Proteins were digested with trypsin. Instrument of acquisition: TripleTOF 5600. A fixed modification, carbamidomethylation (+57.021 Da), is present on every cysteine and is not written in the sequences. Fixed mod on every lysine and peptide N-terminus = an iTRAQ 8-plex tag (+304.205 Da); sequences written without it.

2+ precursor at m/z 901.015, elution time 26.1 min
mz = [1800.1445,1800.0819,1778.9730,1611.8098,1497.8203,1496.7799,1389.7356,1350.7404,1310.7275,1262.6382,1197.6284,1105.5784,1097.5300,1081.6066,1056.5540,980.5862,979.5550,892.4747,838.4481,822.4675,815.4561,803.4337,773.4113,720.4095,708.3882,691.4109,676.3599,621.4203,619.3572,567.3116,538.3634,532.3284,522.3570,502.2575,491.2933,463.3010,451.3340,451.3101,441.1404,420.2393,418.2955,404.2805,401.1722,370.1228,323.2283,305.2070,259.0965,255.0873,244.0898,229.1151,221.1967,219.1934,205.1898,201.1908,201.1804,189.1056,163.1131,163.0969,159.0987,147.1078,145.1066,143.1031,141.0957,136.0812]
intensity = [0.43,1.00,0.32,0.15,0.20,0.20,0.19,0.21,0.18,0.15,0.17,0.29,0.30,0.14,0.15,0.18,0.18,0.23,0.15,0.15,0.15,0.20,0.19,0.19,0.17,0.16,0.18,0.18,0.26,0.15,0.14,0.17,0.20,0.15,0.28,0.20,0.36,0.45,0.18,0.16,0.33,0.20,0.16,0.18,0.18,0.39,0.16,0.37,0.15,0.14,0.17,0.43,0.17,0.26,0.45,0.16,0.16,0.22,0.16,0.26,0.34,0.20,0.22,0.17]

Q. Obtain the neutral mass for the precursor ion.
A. It is 1800.015 Da, since (m/z − 1.00728) × 2 gives that value.

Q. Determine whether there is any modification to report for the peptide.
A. No, nothing to report.

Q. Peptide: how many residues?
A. 10 residues in total.

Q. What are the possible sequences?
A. WQTTPFDVAK
Match confidence: very high, 99%

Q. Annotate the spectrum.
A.
- y1, 451.3101
- y2, 522.3570
- y3, 621.4203
- y6, 980.5862
- y7, 1081.6066
- y9, 1310.7275
- b1, 491.2933
- b2, 619.3572
- b3, 720.4095
- b4-H2O, 803.4337
- b8-NH3, 1262.6382
- a1, 463.3010

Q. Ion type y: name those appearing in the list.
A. y1, y2, y3, y6, y7 and y9.

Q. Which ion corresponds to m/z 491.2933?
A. m/z 491.2933 represents b1, namely the first residue (W), charge 1+.